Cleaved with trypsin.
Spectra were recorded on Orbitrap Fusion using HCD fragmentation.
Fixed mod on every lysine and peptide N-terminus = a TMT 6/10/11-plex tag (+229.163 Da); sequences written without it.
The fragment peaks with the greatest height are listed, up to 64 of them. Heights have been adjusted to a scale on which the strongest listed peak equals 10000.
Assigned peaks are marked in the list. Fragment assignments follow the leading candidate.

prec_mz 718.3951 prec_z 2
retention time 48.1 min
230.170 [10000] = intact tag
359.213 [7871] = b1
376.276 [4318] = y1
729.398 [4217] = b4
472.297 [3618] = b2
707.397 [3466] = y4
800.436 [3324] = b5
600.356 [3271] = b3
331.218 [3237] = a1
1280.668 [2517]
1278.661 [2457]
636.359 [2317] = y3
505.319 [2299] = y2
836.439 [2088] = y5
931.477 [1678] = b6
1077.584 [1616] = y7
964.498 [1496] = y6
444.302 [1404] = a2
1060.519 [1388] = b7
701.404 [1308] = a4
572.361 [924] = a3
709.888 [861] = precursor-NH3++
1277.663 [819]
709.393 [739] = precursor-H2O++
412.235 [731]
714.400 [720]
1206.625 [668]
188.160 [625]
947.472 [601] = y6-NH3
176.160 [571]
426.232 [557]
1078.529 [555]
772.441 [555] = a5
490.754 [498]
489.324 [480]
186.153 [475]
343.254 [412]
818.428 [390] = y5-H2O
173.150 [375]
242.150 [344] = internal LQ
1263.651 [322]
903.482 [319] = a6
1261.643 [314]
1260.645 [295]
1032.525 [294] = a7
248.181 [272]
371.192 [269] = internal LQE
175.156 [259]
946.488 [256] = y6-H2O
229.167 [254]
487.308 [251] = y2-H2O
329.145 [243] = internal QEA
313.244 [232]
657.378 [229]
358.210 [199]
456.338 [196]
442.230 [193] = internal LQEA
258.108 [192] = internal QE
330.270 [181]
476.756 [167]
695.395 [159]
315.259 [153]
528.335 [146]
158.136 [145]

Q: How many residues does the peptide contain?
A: It has 8 residues.

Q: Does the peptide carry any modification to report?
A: None.

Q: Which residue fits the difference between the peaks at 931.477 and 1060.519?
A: The residue matching the gap of 129.042 is glutamate (E), residue mass 129.043.

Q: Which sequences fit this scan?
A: ELQEAMEK
Confidence: high, 99%

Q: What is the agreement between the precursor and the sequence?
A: A theoretical m/z of 718.3970 puts the error at -2.6 ppm.